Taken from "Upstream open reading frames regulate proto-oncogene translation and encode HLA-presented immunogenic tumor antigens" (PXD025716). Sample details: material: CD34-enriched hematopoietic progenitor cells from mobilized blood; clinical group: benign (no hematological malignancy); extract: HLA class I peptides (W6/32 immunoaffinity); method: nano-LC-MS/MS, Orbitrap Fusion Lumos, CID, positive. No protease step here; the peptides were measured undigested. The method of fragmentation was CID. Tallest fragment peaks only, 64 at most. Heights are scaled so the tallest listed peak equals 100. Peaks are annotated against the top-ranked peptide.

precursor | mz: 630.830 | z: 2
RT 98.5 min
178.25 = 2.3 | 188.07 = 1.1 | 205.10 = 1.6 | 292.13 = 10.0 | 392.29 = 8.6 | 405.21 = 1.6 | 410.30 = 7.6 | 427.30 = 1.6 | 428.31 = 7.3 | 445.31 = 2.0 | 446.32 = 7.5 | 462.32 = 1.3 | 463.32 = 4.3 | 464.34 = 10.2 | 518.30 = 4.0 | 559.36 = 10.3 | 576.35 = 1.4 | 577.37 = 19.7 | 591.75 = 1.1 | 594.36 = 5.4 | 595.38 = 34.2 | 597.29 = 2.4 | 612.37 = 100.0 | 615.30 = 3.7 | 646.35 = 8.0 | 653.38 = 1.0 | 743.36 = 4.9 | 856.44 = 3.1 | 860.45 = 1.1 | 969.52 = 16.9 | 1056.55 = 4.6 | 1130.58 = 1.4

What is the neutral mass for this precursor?
Result 1259.645 Da; calc: (m/z − 1.00728) × 2.

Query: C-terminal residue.
Tryptophan (W).

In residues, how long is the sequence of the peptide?
11 residues.

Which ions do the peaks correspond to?
205.10 y1 +W, 292.13 y2 +S, 405.21 y3 +L, 518.30 y4 +L, 646.35 y5 +Q, 860.45 y7 +DV, 615.30 b6, 743.36 b7 +Q, 856.44 b8 +L, 969.52 b9 +L, 1056.55 b10 +S, 597.29 b6-H2O

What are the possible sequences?
SAIEDVQLLSW
Match probability: 0.99

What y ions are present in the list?
y1, y2, y3, y4, y5 and y7.

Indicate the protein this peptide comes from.
C-Maf-inducing protein (CMIP, Q8IY22), residues 112 to 122.

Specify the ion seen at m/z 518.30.
m/z 518.30 represents y4, namely the last 4 residues (LLSW), charge 1+.

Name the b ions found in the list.
b6, b7, b8, b9 and b10.